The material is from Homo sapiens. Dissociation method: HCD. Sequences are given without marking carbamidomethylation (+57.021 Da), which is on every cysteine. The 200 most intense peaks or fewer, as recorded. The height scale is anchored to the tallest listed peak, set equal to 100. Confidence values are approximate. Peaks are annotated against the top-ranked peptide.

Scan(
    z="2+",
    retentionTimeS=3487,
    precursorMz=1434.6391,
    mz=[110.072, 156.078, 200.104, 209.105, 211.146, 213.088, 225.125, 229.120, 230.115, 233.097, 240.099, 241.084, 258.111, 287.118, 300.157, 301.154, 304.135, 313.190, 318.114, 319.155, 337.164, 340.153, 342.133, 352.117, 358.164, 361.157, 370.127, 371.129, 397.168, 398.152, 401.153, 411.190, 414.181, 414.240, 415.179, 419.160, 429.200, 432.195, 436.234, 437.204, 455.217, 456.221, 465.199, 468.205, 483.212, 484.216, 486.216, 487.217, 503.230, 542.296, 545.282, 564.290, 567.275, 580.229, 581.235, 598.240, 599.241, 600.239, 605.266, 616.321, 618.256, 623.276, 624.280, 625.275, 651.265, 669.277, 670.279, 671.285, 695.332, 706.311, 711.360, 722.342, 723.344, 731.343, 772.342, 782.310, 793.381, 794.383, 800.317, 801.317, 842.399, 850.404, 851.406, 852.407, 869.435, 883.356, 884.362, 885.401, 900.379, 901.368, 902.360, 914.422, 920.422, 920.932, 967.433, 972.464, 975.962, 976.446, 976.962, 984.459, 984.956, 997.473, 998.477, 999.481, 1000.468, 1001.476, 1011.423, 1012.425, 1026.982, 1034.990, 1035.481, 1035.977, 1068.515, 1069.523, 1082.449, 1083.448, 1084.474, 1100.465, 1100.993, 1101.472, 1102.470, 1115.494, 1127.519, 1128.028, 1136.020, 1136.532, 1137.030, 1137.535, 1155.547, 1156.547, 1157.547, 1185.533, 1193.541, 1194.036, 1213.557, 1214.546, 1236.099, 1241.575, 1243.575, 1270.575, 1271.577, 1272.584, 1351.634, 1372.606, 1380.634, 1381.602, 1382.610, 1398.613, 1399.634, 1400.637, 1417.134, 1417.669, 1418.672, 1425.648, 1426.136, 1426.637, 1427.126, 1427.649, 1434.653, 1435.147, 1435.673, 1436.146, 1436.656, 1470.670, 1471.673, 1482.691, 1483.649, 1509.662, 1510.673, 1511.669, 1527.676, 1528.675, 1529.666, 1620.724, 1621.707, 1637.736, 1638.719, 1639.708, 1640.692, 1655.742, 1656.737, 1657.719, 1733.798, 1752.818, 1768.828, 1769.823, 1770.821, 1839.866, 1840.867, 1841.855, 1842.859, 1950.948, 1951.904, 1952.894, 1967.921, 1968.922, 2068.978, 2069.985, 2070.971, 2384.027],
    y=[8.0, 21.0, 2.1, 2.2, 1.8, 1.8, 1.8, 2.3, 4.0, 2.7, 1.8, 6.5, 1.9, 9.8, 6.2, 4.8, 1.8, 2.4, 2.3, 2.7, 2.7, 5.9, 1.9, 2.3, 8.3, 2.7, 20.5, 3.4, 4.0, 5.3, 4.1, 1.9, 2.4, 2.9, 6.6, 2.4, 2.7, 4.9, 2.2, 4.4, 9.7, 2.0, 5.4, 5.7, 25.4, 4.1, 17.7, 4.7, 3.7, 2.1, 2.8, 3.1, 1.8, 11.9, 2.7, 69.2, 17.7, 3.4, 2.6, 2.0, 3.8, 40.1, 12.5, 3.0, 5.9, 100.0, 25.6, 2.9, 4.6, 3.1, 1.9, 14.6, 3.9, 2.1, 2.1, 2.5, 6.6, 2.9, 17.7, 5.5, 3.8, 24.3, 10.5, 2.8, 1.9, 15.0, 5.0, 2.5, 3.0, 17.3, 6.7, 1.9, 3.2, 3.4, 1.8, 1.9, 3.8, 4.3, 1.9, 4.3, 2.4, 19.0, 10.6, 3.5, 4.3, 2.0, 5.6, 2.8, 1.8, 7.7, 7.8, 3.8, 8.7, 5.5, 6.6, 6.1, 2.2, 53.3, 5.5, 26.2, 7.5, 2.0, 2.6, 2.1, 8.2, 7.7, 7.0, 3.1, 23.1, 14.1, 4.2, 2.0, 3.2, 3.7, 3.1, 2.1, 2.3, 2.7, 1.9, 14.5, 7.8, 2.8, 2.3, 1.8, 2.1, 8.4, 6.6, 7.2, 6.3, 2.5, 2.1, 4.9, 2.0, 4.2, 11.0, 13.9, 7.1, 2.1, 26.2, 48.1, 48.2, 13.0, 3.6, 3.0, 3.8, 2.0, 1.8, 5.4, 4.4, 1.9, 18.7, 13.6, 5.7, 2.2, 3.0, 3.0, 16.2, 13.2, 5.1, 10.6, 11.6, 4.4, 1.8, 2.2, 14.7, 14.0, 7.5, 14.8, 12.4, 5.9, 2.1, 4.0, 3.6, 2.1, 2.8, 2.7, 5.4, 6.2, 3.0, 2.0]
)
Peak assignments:
  156.078 y1 +H
  287.118 y2 +M
  415.179 y3 +Q
  486.216 y4 +A
  623.276 y5 +H
  722.342 y6 +V
  793.381 y7 +A
  850.404 y8 +G
  997.473 y9 +F
  1068.515 y10 +A
  1155.547 y11 +S
  1270.575 y12 +D
  1527.676 y14 +EQ
  1655.742 y15 +Q
  1768.828 y16 +L
  1839.866 y17 +A
  920.422 y17++
  1967.921 y18 +Q
  984.459 y18++
  2068.978 y19 +T
  1034.990 y19++
  1136.020 y21++ +AM
  1193.541 y22++ +D
  241.084 b2 +[-17.0265]-QE
  370.127 b3 +E
  483.212 b4 +L
  598.240 b5 +D
  669.277 b6 +A
  800.317 b7 +M
  901.368 b8 +T
  1100.465 b10 +QA
  1213.557 b11 +L
  1470.670 b13 +QE
  397.168 y3-H2O
  398.152 y3-NH3
  468.205 y4-H2O
  1380.634 y13-H2O
  1381.602 y13-NH3
  1509.662 y14-H2O
  1637.736 y15-H2O
  1638.719 y15-NH3
  975.962 y18-NH3++
  1127.519 y21-NH3++
  1241.575 y23-NH3++
  352.117 b3-H2O
  465.199 b4-H2O
  580.229 b5-H2O
  651.265 b6-H2O
  782.310 b7-H2O
  883.356 b8-H2O
  1011.423 b9-H2O
  1082.449 b10-H2O
  213.088 a2
  342.133 a3
  455.217 a4
  1425.648 precursor-H2O++
  1426.136 precursor-NH3++
  200.104 internal QA
  209.105 internal HA
  229.120 internal LD
  230.115 internal TQ
  233.097 internal MT
  240.099 internal QE-H2O
  258.111 internal QE
  300.157 internal LDA
  301.154 internal TQA
  304.135 internal AMT
  313.190 internal QAL
  318.114 internal DAM
  337.164 internal HAQ
  340.153 internal ELD-H2O
  358.164 internal ELD
  361.157 internal MTQ
  414.240 internal TQAL
  419.160 internal DAMT
  429.200 internal ELDA
  432.195 internal AMTQ
  436.234 internal VHAQ
  110.072 immonium H
  371.129 b3 13C
  456.221 a4 13C
  484.216 b4 13C
  487.217 y4 13C
  581.235 b5-H2O 13C
  599.241 b5 13C
  600.239 b5 13C2
  624.280 y5 13C
  670.279 b6 13C
  671.285 b6 13C2
  723.344 y6 13C
  794.383 y7 13C
  801.317 b7 13C
  851.406 y8 13C
  852.407 y8 13C2
  884.362 b8-H2O 13C
  920.932 y17++ 13C
  984.956 y18++ 13C
  998.477 y9 13C
  999.481 y9 13C2
  1012.425 b9-H2O 13C
  1069.523 y10 13C
  1083.448 b10-H2O 13C
  1101.472 b10 13C
  1102.470 b10 13C2
  1128.028 y21-NH3++ 13C
  1156.547 y11 13C
  1157.547 y11 13C2
  1194.036 y22++ 13C
  1271.577 y12 13C
  1272.584 y12 13C2
  1382.610 y13-NH3 13C
  1426.637 precursor-NH3++ 13C
  1471.673 b13 13C
  1510.673 y14-H2O 13C
  1511.669 y14-H2O 13C2
  1528.675 y14 13C
  1529.666 y14 13C2
  1639.708 y15-NH3 13C
  1656.737 y15 13C
  1769.823 y16 13C
  1770.821 y16 13C2
  1840.867 y17 13C
  1841.855 y17 13C2
  1842.859 y17 13C3
  1968.922 y18 13C
  2069.985 y19 13C
  2070.971 y19 13C2
Sequences that fit: {"[-17.0265]-QEELDAMTQALQEQDSAFGAVHAQMH": "99%"}
Formula: C120H182N34O44S2
Calculated monoisotopic mass: 2867.2491 Da
Precursor error: +5.1 ppm
Matched intensity: 77%
Bond coverage: 24 of 25
From protein: Protein PML (PML, P29590)
Location: 237-262
Measured neutral mass: 2867.264 Da
Residues whose order the peaks leave open: Q1-E2